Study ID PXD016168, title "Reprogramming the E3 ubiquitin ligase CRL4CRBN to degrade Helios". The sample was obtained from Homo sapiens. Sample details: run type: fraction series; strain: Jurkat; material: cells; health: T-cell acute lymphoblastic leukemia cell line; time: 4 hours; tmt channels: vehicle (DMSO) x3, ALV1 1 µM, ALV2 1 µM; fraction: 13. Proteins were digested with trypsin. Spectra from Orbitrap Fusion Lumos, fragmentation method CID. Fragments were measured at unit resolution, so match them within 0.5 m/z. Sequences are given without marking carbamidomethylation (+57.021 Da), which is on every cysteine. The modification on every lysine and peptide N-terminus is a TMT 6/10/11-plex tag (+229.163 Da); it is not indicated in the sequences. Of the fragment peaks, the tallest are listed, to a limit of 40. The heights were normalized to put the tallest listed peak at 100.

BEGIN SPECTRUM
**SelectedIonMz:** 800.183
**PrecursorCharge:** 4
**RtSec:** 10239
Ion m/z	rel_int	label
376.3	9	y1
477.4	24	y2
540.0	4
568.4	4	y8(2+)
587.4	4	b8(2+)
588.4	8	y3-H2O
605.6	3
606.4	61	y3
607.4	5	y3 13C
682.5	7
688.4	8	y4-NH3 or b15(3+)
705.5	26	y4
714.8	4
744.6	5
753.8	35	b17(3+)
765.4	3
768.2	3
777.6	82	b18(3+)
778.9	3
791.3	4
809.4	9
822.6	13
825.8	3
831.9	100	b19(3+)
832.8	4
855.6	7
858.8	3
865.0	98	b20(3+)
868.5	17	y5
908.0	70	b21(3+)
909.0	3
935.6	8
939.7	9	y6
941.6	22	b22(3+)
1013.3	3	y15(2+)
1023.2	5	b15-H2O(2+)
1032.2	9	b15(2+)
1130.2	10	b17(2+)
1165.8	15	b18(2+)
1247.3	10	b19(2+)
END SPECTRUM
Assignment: SWASLFHDSKPSSSSPVAYVETK
Match confidence: 90%
Modified residues: only the fixed ones | Monoisotopic mass: 3196.7013 Da | Share of listed intensity explained: 88% | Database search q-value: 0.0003 | Taxon: Homo sapiens | Observed mass: 3196.703 Da